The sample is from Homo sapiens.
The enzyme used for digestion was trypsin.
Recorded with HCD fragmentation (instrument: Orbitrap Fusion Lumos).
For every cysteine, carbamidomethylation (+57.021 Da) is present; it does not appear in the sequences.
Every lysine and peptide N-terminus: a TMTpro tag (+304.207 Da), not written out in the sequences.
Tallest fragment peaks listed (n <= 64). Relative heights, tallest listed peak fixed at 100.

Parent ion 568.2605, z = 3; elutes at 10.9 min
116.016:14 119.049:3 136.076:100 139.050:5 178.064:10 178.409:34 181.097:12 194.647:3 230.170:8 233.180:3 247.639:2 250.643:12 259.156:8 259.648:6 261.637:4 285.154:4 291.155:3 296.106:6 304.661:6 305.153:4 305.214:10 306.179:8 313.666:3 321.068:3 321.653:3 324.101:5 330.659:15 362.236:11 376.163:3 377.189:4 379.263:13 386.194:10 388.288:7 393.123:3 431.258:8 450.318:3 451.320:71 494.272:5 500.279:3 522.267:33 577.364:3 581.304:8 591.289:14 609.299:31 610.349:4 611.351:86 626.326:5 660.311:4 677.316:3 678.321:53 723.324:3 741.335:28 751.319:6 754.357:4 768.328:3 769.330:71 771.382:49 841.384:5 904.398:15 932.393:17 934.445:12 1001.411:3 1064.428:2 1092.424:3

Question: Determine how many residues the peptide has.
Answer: 8 residues in total.

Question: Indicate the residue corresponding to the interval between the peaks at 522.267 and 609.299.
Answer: The residue matching the gap of 87.032 is serine (S), residue mass 87.032.

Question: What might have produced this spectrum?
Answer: GCSCYCCK
Chance of being right: 99%

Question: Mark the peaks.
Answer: immonium Y 136.076, y2 611.351, y1 451.320, b4 769.330, y3 771.382, b2 522.267, b3 609.299, a4 741.335, b5 932.393, a5 904.398, b3-H2O 591.289, y4 934.445, b1 362.236, y3++ 386.194, cleaved tag 305.214, a3 581.304, y2++ 306.179, CY-CO internal 296.106, b4-H2O 751.319, CY internal 324.101, a2 494.272, y3-NH3 754.357, b6 1092.424, CC internal 321.068, a6 1064.428

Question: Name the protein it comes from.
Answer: Queuine tRNA-ribosyltransferase accessory subunit 2 (QTRT2, Q9H974), residues 350 to 357.

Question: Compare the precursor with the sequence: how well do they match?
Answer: Using the theoretical m/z of 568.2604, one obtains an error of +0.3 ppm.

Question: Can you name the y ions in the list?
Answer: y1, y2, y3 and y4.